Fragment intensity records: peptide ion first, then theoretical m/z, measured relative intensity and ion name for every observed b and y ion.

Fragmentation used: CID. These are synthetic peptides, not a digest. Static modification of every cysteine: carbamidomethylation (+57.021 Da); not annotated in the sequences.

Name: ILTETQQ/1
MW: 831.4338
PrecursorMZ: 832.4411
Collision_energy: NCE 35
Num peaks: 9
275.135 11 y2
328.223 2 b3
376.183 27 y3
457.266 10 b4
505.225 8 y4
558.313 17 b5
606.273 47 y5
686.372 100 b6
719.357 4 y6

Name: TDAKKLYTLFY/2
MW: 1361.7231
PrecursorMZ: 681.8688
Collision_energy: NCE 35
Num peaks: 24
217.082 9 b2
288.119 4 b3
329.150 37 y2
416.214 2 b4
442.234 3 y3
461.256 2 b8²⁺
474.265 3 y7²⁺
517.798 10 b9²⁺
538.313 2 y8²⁺
543.281 5 y4
544.309 6 b5
573.832 100 y9²⁺
591.332 43 b10²⁺
631.345 4 y10²⁺
657.393 13 b6
706.345 4 y5
819.429 6 y6
820.456 19 b7
921.504 10 b8
947.524 11 y7
1034.588 30 b9
1075.619 2 y8
1146.656 2 y9
1181.656 3 b10

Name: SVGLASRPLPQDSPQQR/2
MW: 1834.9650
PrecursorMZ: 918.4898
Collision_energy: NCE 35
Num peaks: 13
528.289 4 y4
615.321 83 y5
671.383 6 b7
730.348 2 y6
825.440 2 y15²⁺
874.974 2 y16²⁺
881.520 5 b9
955.459 6 y8
1106.632 2 b11
1165.596 13 y10
1221.659 100 b12
1308.691 5 b13
1661.861 3 b16

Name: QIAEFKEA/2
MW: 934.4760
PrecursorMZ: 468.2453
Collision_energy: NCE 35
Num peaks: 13
219.098 4 y2
242.150 13 b2
313.187 4 b3
347.193 81 y3
404.216 3 y7²⁺
423.721 13 b7²⁺
442.230 5 b4
494.261 100 y4
589.298 3 b5
623.304 20 y5
694.341 44 y6
717.393 5 b6
807.425 1 y7

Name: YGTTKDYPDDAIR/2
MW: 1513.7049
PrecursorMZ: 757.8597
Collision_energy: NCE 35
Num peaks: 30
288.203 2 y2
322.140 4 b3
333.658 1 b6²⁺
343.677 3 y6²⁺
359.240 30 y3
423.187 5 b4
425.209 1 y7²⁺
474.267 42 y4
521.230 2 b9²⁺
546.770 8 y9²⁺
551.282 9 b5
578.743 3 b10²⁺
589.294 7 y5
597.293 10 y10²⁺
614.262 4 b11²⁺
647.817 45 y11²⁺
666.309 32 b6
670.804 5 b12²⁺
676.328 14 y12²⁺
686.347 77 y6
829.373 26 b7
849.410 85 y7
926.425 3 b8
964.437 100 y8
1041.452 19 b9
1092.532 22 y9
1156.479 23 b10
1193.580 6 y10
1227.516 3 b11
1340.600 7 b12

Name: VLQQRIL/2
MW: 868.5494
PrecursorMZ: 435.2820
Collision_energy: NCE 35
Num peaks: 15
132.102 5 y1
213.160 37 b2
245.186 24 y2
313.193 12 b5²⁺
329.206 78 y5²⁺
341.218 16 b3
369.735 72 b6²⁺
385.748 20 y6²⁺
401.287 17 y3
469.277 5 b4
529.346 42 y4
625.378 14 b5
657.404 100 y5
738.462 20 b6
770.488 5 y6

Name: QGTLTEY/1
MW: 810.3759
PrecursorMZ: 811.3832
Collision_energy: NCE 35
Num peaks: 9
287.135 8 b3
311.124 6 y2
400.219 17 b4
412.171 19 y3
501.267 30 b5
525.255 15 y4
626.303 9 y5
630.309 100 b6
683.325 4 y6

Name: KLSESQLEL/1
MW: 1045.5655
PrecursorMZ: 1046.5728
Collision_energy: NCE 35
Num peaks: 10
329.218 2 b3
458.261 13 b4
545.293 18 b5
589.319 2 y5
673.352 14 b6
718.362 2 y6
786.436 58 b7
805.394 2 y7
915.478 100 b8
918.478 5 y8

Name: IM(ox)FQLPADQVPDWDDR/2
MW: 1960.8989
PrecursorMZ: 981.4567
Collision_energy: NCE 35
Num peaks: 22
405.173 5 y3
536.254 11 b4
591.252 5 y4
649.338 21 b5
803.332 100 y6
817.428 26 b7
851.397 11 y14²⁺
902.400 18 y7
924.915 8 y15²⁺
932.455 11 b8
1030.459 8 y8
1060.513 11 b9
1145.486 8 y9
1159.582 74 b10
1216.523 5 y10
1313.576 87 y11
1371.661 3 b12
1426.660 13 y12
1557.741 5 b13
1672.768 5 b14
1701.787 5 y14
1787.795 5 b15

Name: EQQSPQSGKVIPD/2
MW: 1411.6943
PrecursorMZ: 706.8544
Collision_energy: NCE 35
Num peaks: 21
231.098 35 y2
344.182 3 y3
470.759 5 y9²⁺
473.199 1 b4
485.733 2 b9²⁺
514.275 25 y10²⁺
535.267 5 b10²⁺
571.345 1 y5
578.304 8 y11²⁺
591.809 13 b11²⁺
628.366 2 y6
640.336 4 b12²⁺
642.333 2 y12²⁺
698.310 2 b6
842.364 4 b8
843.457 1 y8
940.510 6 y9
970.459 1 b9
1027.542 2 y10
1069.527 6 b10
1182.611 100 b11

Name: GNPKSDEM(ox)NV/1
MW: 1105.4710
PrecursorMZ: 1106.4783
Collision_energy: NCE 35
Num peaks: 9
397.219 1 b4
484.251 2 b5
599.278 10 b6
710.266 4 y6
728.321 18 b7
838.361 1 y7
875.356 8 b8
935.414 100 y8
989.399 33 b9

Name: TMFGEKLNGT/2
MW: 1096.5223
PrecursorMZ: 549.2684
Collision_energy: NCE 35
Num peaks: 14
233.095 19 b2
380.164 4 b3
433.224 21 y8²⁺
437.185 1 b4
461.229 2 b8²⁺
489.739 100 b9²⁺
498.745 4 y9²⁺
532.309 17 y5
661.352 2 y6
718.373 12 y7
807.407 2 b7
865.441 59 y8
921.450 3 b8
978.471 13 b9